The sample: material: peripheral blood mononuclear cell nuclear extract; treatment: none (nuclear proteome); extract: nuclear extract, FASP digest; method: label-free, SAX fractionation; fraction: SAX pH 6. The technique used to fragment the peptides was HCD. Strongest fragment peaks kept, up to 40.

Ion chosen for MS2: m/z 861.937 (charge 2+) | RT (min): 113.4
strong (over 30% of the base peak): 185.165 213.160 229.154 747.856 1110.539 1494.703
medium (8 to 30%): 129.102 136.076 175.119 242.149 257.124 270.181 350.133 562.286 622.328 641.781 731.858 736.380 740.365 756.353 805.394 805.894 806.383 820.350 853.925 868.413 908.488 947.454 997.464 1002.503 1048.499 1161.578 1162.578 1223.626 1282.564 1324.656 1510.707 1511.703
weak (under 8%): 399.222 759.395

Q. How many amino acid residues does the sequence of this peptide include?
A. It contains 15 residues.

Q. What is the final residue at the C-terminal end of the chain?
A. L/I, that is, leucine or isoleucine.

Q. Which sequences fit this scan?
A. IVGEYLTGMHHQQPI
Estimated confidence: almost certain, 99%
Other possibilities: none

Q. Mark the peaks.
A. [(229.154, "y2"), (622.328, "y5"), (759.395, "y6"), (947.454, "y8"), (1048.499, "y9"), (1161.578, "y10"), (1324.656, "y11"), (1510.707, "y13"), (805.394, "y14^2"), (213.160, "b2"), (270.181, "b3"), (399.222, "b4"), (562.286, "b5"), (1494.703, "b13"), (747.856, "b13^2"), (185.165, "a2"), (257.124, "internal QQ"), (350.133, "internal GEY"), (136.076, "immonium Y"), (805.894, "y14^2 13C"), (1162.578, "y10 13C"), (1511.703, "y13 13C")]